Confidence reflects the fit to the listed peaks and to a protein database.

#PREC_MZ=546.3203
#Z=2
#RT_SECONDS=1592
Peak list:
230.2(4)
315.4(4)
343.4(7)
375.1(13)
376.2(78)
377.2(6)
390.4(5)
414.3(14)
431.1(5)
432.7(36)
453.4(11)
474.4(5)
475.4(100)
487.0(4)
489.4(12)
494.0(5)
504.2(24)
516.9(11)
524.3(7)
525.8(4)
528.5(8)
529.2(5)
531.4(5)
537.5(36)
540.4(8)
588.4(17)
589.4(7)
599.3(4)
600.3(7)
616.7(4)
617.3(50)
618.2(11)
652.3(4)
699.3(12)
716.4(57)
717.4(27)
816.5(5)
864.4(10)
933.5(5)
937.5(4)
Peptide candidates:
1) NLM(+15.99)EIVK(+229.16)	almost certain, 99%
Modified residues: oxidation on M3 and a TMT 6/10/11-plex tag on K7
Elemental formula: C45[13C]4H87N10[15N]O14S
Monoisotopic mass: 1090.6259 Da
Mass error: +0.1 ppm
Backbone bonds with an ion: 6 of 6
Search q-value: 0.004
Neutral mass: 1090.626 Da
Fragment matches: 376.2 (y1); 475.4 (y2); 588.4 (y3); 864.4 (y5); 432.7 (y5(2+)); 489.4 (y6(2+)); 375.1 (b3); 504.2 (b4); 617.3 (b5); 716.4 (b6); 599.3 (b5-18); 600.3 (b5-17); 699.3 (b6-17); 537.5 (precursor-18(2+)); 377.2 (y1 13C); 618.2 (b5 13C)

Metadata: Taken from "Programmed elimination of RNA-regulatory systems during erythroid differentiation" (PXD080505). Organisms in this study: Homo sapiens and Mus musculus. Experimental condition: material: sorted blood reticulocytes; method: TMT multiplexed, SPS-MS3 with FAIMS; fraction: BPRP fraction 03. Cleaved with trypsin. The spectra were recorded with CID fragmentation. Fragment tolerance: 0.5 m/z.